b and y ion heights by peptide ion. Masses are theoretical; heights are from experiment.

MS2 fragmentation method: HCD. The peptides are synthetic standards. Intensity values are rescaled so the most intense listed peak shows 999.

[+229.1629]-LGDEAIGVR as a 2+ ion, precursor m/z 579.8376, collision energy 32
175.119: 579 = y1
274.187: 30 = y2
331.209: 70 = y3
343.254: 230 = b1
400.276: 50 = b2
444.293: 50 = y4
515.303: 869 = b3
644.373: 999 = y6
715.382: 539 = b5
759.400: 60 = y7
816.421: 450 = y8
828.466: 340 = b6
885.488: 559 = b7
984.556: 320 = b8

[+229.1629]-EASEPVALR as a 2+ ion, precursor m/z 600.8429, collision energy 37
175.119: 779 = y1
288.203: 60 = y2
359.213: 300 = b1
430.250: 180 = b2
458.309: 20 = y4
517.282: 230 = b3
555.361: 719 = y5
646.325: 999 = b4
684.404: 30 = y6
743.377: 120 = b5
771.436: 90 = y7
842.473: 480 = y8
913.483: 250 = b7
1026.567: 100 = b8

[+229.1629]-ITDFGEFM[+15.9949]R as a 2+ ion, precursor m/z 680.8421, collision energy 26
175.119: 160 = y1
343.254: 250 = b1
444.302: 70 = b2
469.223: 140 = y3
559.329: 999 = b3
655.287: 30 = y5
706.397: 60 = b4
763.419: 50 = b5
802.355: 490 = y6
892.461: 370 = b6
917.382: 30 = y7
1018.430: 140 = y8
1039.530: 130 = b7
1186.565: 40 = b8

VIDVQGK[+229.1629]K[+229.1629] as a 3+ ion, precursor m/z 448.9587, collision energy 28
213.160: 90 = b2
328.187: 130 = b3
367.270: 20 = y2(2+)
376.276: 160 = y1
395.781: 270 = y3(2+)
459.810: 330 = y4(2+)
509.345: 310 = y5(2+)
566.858: 999 = y6(2+)
623.400: 110 = y7(2+)
790.555: 20 = y3

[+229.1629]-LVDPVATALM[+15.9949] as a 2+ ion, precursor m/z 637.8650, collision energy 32
166.053: 799 = y1
279.137: 699 = y2
343.254: 80 = b1
350.174: 100 = y3
442.323: 130 = b2
451.222: 80 = y4
522.259: 20 = y5
557.350: 999 = b3
654.402: 500 = b4
753.471: 699 = b5
824.508: 629 = b6
925.556: 430 = b7
996.593: 659 = b8
1109.677: 240 = b9

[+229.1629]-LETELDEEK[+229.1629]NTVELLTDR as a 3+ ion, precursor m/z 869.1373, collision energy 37
175.119: 999 = y1
290.146: 62 = y2
343.254: 281 = b1
391.194: 94 = y3
472.297: 281 = b2
504.278: 62 = y4
573.345: 94 = b3
617.362: 219 = y5
702.387: 219 = b4
709.414: 125 = y10(2+)
746.404: 94 = y6
773.424: 94 = b9(2+)
773.936: 156 = y11(2+)
815.471: 94 = b5
830.446: 125 = b10(2+)
838.457: 375 = y12(2+)
845.473: 62 = y7
880.970: 94 = b11(2+)
895.970: 31 = y13(2+)
930.498: 406 = b6
946.520: 62 = y8
952.512: 62 = y14(2+)
995.025: 219 = b13(2+)
1051.567: 94 = b14(2+)
1059.541: 62 = b7
1060.563: 94 = y9
1067.557: 62 = y16(2+)
1132.079: 62 = y17(2+)
1216.146: 156 = b17(2+)

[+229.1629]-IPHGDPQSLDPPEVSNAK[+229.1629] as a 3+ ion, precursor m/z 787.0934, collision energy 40
289.187: 130 = b3(2+)
317.697: 80 = b4(2+)
343.254: 779 = b1
375.211: 999 = b5(2+)
376.276: 460 = y1
423.737: 70 = b6(2+)
440.307: 100 = b2
447.313: 290 = y2
487.279: 80 = y7(2+)
487.766: 160 = b7(2+)
531.282: 60 = b8(2+)
535.806: 220 = y8(2+)
561.356: 210 = y3
577.366: 170 = b3
634.387: 60 = b4
645.338: 50 = b10(2+)
648.388: 569 = y4
747.456: 270 = y5
749.414: 569 = b5
757.407: 10 = y12(2+)
846.467: 20 = b6
876.499: 140 = y6
973.552: 280 = y7
1061.558: 10 = b8
1070.604: 240 = y8
1185.631: 20 = y9
1289.669: 40 = b10

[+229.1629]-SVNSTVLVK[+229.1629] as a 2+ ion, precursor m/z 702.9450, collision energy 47
317.202: 999 = b1
376.276: 599 = y1
416.271: 310 = b2
475.344: 240 = y2
530.314: 290 = b3
588.428: 170 = y3
617.346: 260 = b4
687.497: 50 = y4
718.393: 380 = b5
788.544: 20 = y5
817.462: 170 = b6
875.576: 20 = y6
930.546: 70 = b7
989.619: 10 = y7
1029.614: 10 = b8

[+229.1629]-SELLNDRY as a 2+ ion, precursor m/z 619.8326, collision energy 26
182.081: 90 = y1
317.202: 90 = b1
338.182: 719 = y2
446.245: 200 = b2
529.296: 400 = b7(2+)
559.329: 210 = b3
672.413: 310 = b4
680.336: 80 = y5
786.456: 200 = b5
793.420: 210 = y6
901.483: 999 = b6
922.463: 90 = y7

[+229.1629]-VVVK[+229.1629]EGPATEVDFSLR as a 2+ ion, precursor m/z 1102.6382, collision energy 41
175.119: 360 = y1
288.203: 70 = y2
329.239: 629 = b1
375.235: 70 = y3
428.307: 519 = b2
522.303: 999 = y4
527.375: 220 = b3
619.897: 60 = b8(2+)
637.330: 60 = y5
670.421: 30 = b9(2+)
734.942: 80 = b10(2+)
736.399: 130 = y6
784.477: 30 = b11(2+)
839.454: 20 = y13(2+)
841.990: 110 = b12(2+)
865.441: 30 = y7
884.633: 120 = b4
888.988: 20 = y14(2+)
938.523: 30 = y15(2+)
959.040: 10 = b14(2+)
966.489: 20 = y8
1013.676: 80 = b5
1037.526: 20 = y9
1070.697: 30 = b6
1134.579: 50 = y10
1191.600: 170 = y11
1238.787: 10 = b8
1320.643: 40 = y12